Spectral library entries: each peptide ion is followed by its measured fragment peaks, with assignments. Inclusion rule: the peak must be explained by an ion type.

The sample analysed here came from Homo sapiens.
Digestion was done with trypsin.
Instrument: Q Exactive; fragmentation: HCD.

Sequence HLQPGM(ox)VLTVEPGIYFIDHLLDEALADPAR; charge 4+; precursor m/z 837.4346
- (251.150 140) b2
- (268.166 126) int. PGI
- (340.663 220) b6^2
- (343.209 999) y3
- (361.198 195) b3-H2O
- (379.207 228) b3
- (390.199 94) b7^2
- (458.237 87) y4
- (488.258 193) b9-H2O^2
- (497.263 137) b9^2
- (529.274 165) y5
- (533.283 146) b5
- (578.297 71) int. PGIYF
- (642.357 98) y6
- (680.318 380) b6
- (713.395 102) y7
- (779.387 444) b7
- (842.433 158) y8
- (892.472 141) b8
- (929.969 103) y16^2
- (957.464 148) y9
- (975.509 263) b9-H2O
- (993.520 98) b9
- (1063.553 440) y19^2
- (1070.547 202) y10
- (1119.067 88) y20-H2O^2
- (1183.633 137) y11
- (1221.629 108) b11
- (1320.692 156) y12
- (1435.717 186) y13
- (1548.807 82) y14
- (1695.879 82) y15
Posterior probability: 0.99

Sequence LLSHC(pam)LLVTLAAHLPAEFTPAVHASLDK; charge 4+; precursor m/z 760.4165
- (209.104 123) int. AH
- (225.098 85) int. SH
- (227.175 91) b2
- (251.149 131) int. HL
- (262.139 96) y2
- (298.139 228) int. PAE
- (335.679 105) y6^2
- (445.207 109) int. PAEF
- (462.255 128) y4
- (469.258 445) y9^2
- (476.262 106) int. PAVHA
- (533.293 211) y5
- (625.307 118) b5
- (670.351 387) y6
- (722.410 249) b13^2
- (738.397 182) b6
- (741.881 119) y14^2
- (769.421 206) y7
- (778.953 246) b14^2
- (840.458 160) y8
- (851.481 199) b7
- (927.518 324) b17^2
- (937.509 999) y9
- (950.553 161) b8
- (1001.055 83) b18^2
- (1033.589 102) b9-H2O
- (1038.559 137) y10
- (1042.573 85) b19-H2O^2
- (1051.592 134) b9
- (1185.631 94) y11
- (1235.722 118) b11
- (1306.754 251) b12
- (1482.757 188) y14
Posterior probability: 0.99

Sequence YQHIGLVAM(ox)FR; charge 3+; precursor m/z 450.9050
- (101.071 214) Imm-Q
- (110.072 781) Imm-H
- (120.081 999) Imm-F
- (136.076 941) Imm-Y
- (175.119 739) y1
- (223.156 146) int. HI-CO
- (251.150 270) int. HI
- (322.188 182) y2
- (405.224 229) y7^2
- (429.187 340) b3
- (469.224 200) y3
- (476.262 819) y4-CH4SO
- (540.260 528) y4
- (575.331 276) y5-CH4SO
- (599.293 229) b5
- (712.375 239) b6
Posterior probability: 0.99